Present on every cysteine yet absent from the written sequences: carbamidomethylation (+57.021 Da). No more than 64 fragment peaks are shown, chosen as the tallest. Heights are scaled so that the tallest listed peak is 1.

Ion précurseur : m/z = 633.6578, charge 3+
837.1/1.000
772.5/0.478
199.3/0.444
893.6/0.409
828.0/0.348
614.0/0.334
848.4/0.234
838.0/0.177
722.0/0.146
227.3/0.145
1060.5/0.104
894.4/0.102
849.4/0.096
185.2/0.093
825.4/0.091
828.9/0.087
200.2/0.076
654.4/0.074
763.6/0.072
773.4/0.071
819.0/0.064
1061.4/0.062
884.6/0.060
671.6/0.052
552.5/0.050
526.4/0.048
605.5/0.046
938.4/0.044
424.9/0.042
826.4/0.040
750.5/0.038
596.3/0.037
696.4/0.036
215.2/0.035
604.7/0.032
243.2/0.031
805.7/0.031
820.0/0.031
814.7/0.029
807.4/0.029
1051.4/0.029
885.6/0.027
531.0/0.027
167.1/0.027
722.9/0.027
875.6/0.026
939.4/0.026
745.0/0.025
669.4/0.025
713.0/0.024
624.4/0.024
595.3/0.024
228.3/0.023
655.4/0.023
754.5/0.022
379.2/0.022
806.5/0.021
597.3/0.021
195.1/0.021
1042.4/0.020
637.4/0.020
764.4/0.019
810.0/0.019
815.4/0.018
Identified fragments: 185.2 is y1 +R(+10.01); 654.4 is y5; 848.4 is y7 +GH; 1060.5 is y9 +PD; 531.0 is y9^2; 614.0 is y10^2 +R(+10.01); 671.6 is y11^2 +D; 722.0 is y12^2 +T; 772.5 is y13^2 +T; 837.1 is y14^2 +E; 893.6 is y15^2 +L; 227.3 is b2 +LL; 167.1 is y1-H2O; 828.0 is y14-H2O^2; 199.3 is a2; 849.4 is y7 13C; 1061.4 is y9 13C
Candidate: LLETTDR(+10.01)PDGHQNNLR(+10.01)
Certainty: very high
Modified residues: a heavy SILAC label on R7 and a heavy SILAC label on R16
Elemental formula: C65[13C]12H127N19[15N]8O28
Species: Homo sapiens
Stretches of unproven order: P8-D9, G10-H11, Q12-L15

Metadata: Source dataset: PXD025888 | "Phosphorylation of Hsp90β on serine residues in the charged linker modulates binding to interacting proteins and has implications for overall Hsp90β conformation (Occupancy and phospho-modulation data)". The analysed material came from Homo sapiens. Acquired on Orbitrap Fusion. The fragment scans are low resolution (about ±0.5 m/z).